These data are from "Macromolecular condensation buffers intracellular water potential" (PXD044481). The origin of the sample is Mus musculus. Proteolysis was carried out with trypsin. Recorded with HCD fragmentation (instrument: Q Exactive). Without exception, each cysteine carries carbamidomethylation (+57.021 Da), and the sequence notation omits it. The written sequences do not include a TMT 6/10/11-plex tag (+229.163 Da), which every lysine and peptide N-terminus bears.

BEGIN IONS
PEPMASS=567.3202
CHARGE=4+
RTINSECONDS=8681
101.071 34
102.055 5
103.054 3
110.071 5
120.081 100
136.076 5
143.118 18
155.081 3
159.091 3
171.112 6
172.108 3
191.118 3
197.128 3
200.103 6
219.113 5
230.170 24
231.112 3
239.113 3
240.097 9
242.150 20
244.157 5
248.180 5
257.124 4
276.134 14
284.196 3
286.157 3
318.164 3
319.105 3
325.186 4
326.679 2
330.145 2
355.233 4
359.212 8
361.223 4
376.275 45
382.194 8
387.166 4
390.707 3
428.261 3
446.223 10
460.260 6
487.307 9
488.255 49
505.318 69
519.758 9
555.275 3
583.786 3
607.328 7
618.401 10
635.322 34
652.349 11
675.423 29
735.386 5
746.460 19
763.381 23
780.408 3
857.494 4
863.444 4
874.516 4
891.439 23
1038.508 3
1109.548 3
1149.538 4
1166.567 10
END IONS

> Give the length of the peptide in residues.
16 residues in total.

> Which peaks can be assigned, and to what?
{"376.275": "y1+", "505.318": "y2+", "618.401": "y3+", "675.423": "y4+", "746.460": "y5+", "874.516": "y6+", "359.212": "b1+", "488.255": "b2+", "635.322": "b3+", "763.381": "b4+", "891.439": "b5+", "1038.508": "b6+", "1109.548": "b7+", "1166.567": "b8+", "487.307": "y2-H2O+", "244.157": "y2-H2O++", "857.494": "y6-NH3+", "1149.538": "b8-NH3+", "460.260": "a2+", "607.328": "a3+", "735.386": "a4+", "863.444": "a5+", "143.118": "int(GL-CO)", "171.112": "int(GL)", "172.108": "int(QA-CO)", "191.118": "int(FA-CO)", "200.103": "int(QA)", "219.113": "int(FA)", "242.150": "int(LQ)", "257.124": "int(QQ)", "276.134": "int(FQ)", "284.196": "int(GLL)", "355.233": "int(LLQ)", "101.071": "Imm-Q", "102.055": "Imm-E", "120.081": "Imm-F", "230.170": "whole tag"}

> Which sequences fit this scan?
{"EEFQQFAGLLQAGIEK": 0.90}

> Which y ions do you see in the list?
y1, y2, y3, y4, y5 and y6.

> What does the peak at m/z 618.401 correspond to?
The ion at m/z 618.401 is y3+, corresponding to the last 3 residues (IEK), charge 1+.

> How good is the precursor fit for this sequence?
By calculation the m/z is 567.3175, which means an error of +4.7 ppm.